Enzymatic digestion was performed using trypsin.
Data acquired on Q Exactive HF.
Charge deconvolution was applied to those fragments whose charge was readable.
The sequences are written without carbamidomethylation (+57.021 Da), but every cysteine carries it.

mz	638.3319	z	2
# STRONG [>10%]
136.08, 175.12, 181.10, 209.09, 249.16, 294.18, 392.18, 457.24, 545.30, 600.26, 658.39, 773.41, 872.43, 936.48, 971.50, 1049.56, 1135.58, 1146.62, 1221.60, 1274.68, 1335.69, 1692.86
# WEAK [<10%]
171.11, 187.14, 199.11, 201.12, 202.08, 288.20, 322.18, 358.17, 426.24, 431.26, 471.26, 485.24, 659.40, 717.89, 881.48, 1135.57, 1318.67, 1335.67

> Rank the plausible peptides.
EPLYDINE[Methyl]LR
Chance of being right: 90%

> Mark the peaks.
136.08 imm(Y); 175.12 y(1); 199.11 a(2); 209.09 b(2)-H2O; 288.20 y(2); 322.18 b(3)-H2O; 392.18 internal LYD; 431.26 y(3); 485.24 b(4)-H2O; 545.30 y(4); 600.26 b(5)-H2O; 658.39 y(5); 773.41 y(6); 936.48 y(7); 1049.56 y(8); 1146.62 y(9)